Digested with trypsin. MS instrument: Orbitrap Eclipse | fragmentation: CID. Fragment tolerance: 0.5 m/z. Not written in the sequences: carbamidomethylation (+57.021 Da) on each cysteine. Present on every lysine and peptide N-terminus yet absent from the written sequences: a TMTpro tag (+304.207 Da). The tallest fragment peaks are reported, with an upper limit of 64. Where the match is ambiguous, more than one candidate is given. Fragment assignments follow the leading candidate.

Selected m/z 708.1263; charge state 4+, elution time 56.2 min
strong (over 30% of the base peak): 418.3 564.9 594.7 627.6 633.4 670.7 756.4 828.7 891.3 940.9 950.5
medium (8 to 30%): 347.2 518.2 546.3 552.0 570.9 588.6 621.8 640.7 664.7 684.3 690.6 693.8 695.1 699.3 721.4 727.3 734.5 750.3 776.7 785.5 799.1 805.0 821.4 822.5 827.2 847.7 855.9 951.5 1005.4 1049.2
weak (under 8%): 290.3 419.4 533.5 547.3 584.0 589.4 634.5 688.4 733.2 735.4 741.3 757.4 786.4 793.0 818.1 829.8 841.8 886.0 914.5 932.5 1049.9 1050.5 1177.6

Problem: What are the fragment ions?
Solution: 290.3 y2, 347.2 y3, 418.3 y4, 546.3 y5, 633.4 y6, 734.5 y7, 821.4 y8, 950.5 y9, 1177.6 y12, 533.5 b5 2+, 584.0 b6 2+, 640.7 b7 2+, 684.3 b8 2+, 776.7 b10 2+, 827.2 b11 2+, 855.9 b12 2+, 891.3 b13 2+, 940.9 b14 2+, 1005.4 b15 2+, 932.5 y9-H2O, 552.0 y11-H2O 2+, 818.1 b11-H2O 2+, 419.4 y4 13C, 547.3 y5 13C, 634.5 y6 13C, 735.4 y7 13C, 822.5 y8 13C, 951.5 y9 13C

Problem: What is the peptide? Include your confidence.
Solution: KAEGATLSNATGAVESTSQAGDR (0.99)

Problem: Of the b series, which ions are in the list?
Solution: b5, b6, b7, b8, b10, b11, b12, b13, b14 and b15.

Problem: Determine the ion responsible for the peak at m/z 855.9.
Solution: You are looking at b12 2+ at m/z 855.9, which corresponds to the first 12 residues (KAEGATLSNATG), charge 2+.

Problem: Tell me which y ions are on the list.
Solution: y2, y3, y4, y5, y6, y7, y8, y9 and y12.

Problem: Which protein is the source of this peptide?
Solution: Protein kinase C and casein kinase substrate in neurons protein 1 (Pacsin1, Q61644), residues 319 to 341.